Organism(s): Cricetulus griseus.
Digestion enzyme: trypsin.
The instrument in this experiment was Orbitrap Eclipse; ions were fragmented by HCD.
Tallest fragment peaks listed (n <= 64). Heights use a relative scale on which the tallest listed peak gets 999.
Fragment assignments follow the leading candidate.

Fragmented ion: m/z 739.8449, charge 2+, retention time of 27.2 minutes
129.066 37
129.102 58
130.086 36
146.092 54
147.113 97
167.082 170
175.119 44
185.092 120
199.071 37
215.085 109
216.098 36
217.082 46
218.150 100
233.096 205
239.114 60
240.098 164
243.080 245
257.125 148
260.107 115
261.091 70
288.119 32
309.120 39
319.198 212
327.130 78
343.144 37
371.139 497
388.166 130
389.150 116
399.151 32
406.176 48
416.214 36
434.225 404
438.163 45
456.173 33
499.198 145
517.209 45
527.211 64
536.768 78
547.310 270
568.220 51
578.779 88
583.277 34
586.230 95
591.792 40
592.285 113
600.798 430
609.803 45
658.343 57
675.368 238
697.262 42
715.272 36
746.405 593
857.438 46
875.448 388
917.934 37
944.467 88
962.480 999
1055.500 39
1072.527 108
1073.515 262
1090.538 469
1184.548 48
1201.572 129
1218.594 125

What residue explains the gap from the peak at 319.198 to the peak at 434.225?
The peaks are 115.027 apart, matching aspartate (D) with residue mass 115.027.

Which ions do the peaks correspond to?
y1-H2O at 129.102, y1-NH3 at 130.086, y1 at 147.113, int. SE-H2O at 199.071, int. QS at 216.098, int. SE at 217.082, y2 at 218.150, a2 at 233.096, b2-H2O at 243.080, int. QQ at 257.125, int. MQ at 260.107, b2 at 261.091, int. SEA at 288.119, y3 at 319.198, b3-H2O at 371.139, int. MQQ at 388.166, b3 at 389.150, y4-H2O at 416.214, y4 at 434.225, b4-H2O at 499.198, b4 at 517.209, y10-H2O++ at 536.768, y5 at 547.310, b5-H2O at 586.230, y11-H2O++ at 600.798, y11++ at 609.803, y6-NH3 at 658.343, y6 at 675.368, b6-H2O at 715.272, y7 at 746.405, y8-H2O at 857.438, y8 at 875.448, y9-H2O at 944.467, y9 at 962.480, y10-H2O at 1072.527, y10-NH3 at 1073.515, y10 at 1090.538, y11-NH3 at 1201.572, y11 at 1218.594

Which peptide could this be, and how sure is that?
* EMQQSEAQIDTAK [0.99]

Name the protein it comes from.
Probable ATP-dependent RNA helicase DDX27 (Ddx27, A0A8C2M796), residues 615 to 627; it is shared, with other genes numbering 1.